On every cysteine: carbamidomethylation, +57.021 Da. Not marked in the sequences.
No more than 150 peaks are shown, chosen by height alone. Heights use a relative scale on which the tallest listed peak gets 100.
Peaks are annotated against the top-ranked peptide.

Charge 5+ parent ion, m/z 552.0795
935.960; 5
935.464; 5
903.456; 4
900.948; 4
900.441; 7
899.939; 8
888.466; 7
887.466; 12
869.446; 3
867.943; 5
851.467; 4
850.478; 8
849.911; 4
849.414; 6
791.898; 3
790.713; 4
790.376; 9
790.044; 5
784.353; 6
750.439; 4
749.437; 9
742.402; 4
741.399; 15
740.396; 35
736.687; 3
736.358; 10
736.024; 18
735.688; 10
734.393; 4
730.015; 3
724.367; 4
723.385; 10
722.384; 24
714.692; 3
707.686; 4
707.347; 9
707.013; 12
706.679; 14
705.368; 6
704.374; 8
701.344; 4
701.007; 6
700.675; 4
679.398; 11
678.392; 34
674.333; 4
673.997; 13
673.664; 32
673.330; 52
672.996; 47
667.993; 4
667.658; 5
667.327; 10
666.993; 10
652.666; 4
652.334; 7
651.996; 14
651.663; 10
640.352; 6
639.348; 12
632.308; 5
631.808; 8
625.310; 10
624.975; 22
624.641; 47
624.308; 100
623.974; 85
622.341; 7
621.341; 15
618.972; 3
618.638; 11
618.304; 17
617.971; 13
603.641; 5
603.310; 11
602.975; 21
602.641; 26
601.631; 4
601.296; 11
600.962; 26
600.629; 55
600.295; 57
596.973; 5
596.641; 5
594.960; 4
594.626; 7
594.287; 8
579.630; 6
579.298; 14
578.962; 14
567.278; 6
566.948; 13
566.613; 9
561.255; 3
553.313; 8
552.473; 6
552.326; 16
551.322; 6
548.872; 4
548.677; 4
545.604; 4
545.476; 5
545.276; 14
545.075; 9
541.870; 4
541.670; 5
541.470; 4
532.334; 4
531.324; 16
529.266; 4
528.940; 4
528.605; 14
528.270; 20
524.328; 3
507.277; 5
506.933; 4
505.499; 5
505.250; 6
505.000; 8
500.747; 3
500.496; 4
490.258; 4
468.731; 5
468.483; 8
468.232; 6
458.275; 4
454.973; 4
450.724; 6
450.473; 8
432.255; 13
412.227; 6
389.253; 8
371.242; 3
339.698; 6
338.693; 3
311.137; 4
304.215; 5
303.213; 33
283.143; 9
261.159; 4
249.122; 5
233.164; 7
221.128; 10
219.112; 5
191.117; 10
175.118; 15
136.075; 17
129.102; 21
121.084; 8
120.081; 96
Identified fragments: y1 +R 175.12 | y2 +K 303.21 | y3 +E 432.26 | y4 +V 531.32 | y5 +F 678.39 | y5++ 339.70 | y7 +TA 850.48 | y12++ 734.39 | y13++ +D 791.90 | y13+++ 528.27 | y14++ +D 849.41 | y14+++ 566.61 | y15++ +T 899.94 | y15+++ 600.30 | y16++ +A 935.46 | y16+++ 623.97 | y17+++ +F 673.00 | y18+++ +T 706.68 | y19+++ +S 735.69 | y20+++ +Y 790.04 | b3 +KLF 389.25 | b5 +YS 639.35 | b6 +T 740.40 | b7 +F 887.47 | y8-H2O++ 490.26 | y15-CH4SO++ 867.94 | y16-CH4SO++ 903.46 | b3-H2O 371.24 | b5-H2O 621.34 | b6-H2O 722.38 | b7-H2O 869.45 | prec-NH3^5 548.68 | internal FA-CO 191.12 | internal FA 219.11 | internal TF-CO 221.13 | internal LF-CO 233.16 | internal TF 249.12 | internal LF 261.16 | internal FY-CO 283.14 | internal FY 311.14 | immonium F 120.08 | immonium Y 136.08 | immonium F iso1 121.08 | y2 iso1 304.22 | y13+++ iso1 528.61 | y13+++ iso2 528.94 | y14+++ iso1 566.95 | y14+++ iso2 567.28 | y15+++ iso1 600.63 | y15+++ iso2 600.96 | y15+++ iso3 601.30 | b5-H2O iso1 622.34 | y16+++ iso1 624.31 | y16+++ iso2 624.64 | y16+++ iso3 624.98 | b5 iso1 640.35 | y17+++ iso1 673.33 | y17+++ iso2 673.66 | y17+++ iso3 674.00 | y5 iso1 679.40 | y18+++ iso1 707.01 | y18+++ iso2 707.35 | y18+++ iso3 707.69 | b6-H2O iso1 723.39 | y19+++ iso1 736.02 | y19+++ iso2 736.36 | y19+++ iso3 736.69 | b6 iso1 741.40 | b6 iso2 742.40 | y20+++ iso1 790.38 | y20+++ iso2 790.71 | y14++ iso1 849.91 | b7 iso1 888.47 | y15++ iso1 900.44 | y15++ iso2 900.95 | y16++ iso1 935.96
Proposed peptides:
#1 KLFYSTFATDDRKEGM(+15.99)TAFVEKR (99%)
Mods: oxidation on M16
Precursor error: -1.0 ppm
Explained intensity: 70%
Cleavages seen: 15 of 22
Protein match: Enoyl-CoA hydratase, mitochondrial (ECHS1, P30084)
Location: 261-283
Order not fixed by the main ion series: K1-F3, R12-M16, T17-A18

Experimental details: The sample was taken from Homo sapiens. The digest was prepared with trypsin. The technique used to fragment the peptides was HCD.